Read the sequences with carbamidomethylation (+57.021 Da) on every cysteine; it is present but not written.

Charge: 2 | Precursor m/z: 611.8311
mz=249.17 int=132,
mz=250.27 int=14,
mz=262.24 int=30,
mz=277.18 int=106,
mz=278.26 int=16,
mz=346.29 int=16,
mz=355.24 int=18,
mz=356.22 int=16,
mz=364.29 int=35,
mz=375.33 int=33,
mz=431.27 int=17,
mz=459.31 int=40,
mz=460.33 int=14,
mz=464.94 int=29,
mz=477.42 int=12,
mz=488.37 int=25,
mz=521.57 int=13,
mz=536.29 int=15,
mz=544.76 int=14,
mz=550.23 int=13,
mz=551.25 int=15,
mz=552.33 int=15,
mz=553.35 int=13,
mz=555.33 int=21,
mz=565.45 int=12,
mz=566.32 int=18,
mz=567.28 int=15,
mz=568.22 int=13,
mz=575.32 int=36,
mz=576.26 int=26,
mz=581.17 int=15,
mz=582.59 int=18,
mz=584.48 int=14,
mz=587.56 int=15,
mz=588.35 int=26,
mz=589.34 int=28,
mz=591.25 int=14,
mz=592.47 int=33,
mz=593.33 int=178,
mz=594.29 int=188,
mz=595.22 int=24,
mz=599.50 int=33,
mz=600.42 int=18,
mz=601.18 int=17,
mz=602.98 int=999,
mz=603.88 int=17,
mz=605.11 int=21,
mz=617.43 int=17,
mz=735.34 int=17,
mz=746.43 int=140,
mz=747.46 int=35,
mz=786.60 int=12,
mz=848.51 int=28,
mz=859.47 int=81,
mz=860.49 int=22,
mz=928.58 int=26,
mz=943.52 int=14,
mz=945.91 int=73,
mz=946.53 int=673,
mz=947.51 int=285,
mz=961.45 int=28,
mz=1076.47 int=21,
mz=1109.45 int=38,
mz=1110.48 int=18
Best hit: IYSIEELIDK
Estimated probability: 99%
Mods: none
Formula: C56H91N11O19
Precursor mass error: -1.3 ppm
Matched intensity: 73%
Cleavages seen: 8 of 9
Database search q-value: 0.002
Residues the ladder does not order: none
Fragment ions: y2+ (262.24); y3+ (375.33); y4+ (488.37); y6+ (746.43); y7+ (859.47); y8+ (946.53); y9+ (1109.45); y9++ (555.33); b2+ (277.18); b3+ (364.29); b7+ (848.51); b8+ (961.45); b9+ (1076.47); y5-H2O+ (599.50); y8-H2O+ (928.58); b4-H2O+ (459.31); b5-H2O+ (588.35); a2+ (249.17); prec-H2O++ (602.98); b4-H2O+ M+1 (460.33); y6+ M+1 (747.46); y7+ M+1 (860.49); y8+ M+1 (947.51); y9+ M+1 (1110.48)

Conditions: Species sampled: Borreliella burgdorferi. Digestion protease: trypsin. Data were collected with CID fragmentation on LTQ Orbitrap Velos. MS2 resolution: low (0.5 m/z tolerance).